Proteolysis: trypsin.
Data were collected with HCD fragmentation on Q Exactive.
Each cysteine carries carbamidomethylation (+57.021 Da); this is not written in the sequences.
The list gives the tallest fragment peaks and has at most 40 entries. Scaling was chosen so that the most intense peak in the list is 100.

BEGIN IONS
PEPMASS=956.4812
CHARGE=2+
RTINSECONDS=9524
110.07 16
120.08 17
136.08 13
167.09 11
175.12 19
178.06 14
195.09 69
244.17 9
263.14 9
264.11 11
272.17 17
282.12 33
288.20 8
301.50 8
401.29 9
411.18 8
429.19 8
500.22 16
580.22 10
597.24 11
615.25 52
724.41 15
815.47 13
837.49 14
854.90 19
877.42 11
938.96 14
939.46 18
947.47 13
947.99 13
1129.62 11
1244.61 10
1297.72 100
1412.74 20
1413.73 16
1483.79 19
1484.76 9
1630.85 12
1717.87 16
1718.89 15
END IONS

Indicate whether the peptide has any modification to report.
No.

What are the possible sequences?
GHSFADPASNLGLEDIIR
How sure: 0.99

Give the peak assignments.
Imm-H (110.07), Imm-F (120.08), a_2 (167.09), y_1 (175.12), b_2 (195.09), b_3-H2O (264.11), b_3 (282.12), y_2 (288.20), y_3 (401.29), b_4-H2O (411.18), b_4 (429.19), b_6-H2O (597.24), b_6 (615.25), y_7 (815.47), y_10 (1129.62), y_12 (1297.72), y_13 (1412.74), y_14 (1483.79), y_15 (1630.85), y_16 (1717.87)

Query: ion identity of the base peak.
The m/z 1297.72 peak is y_12, meaning the last 12 residues (PASNLGLEDIIR), charge 1+.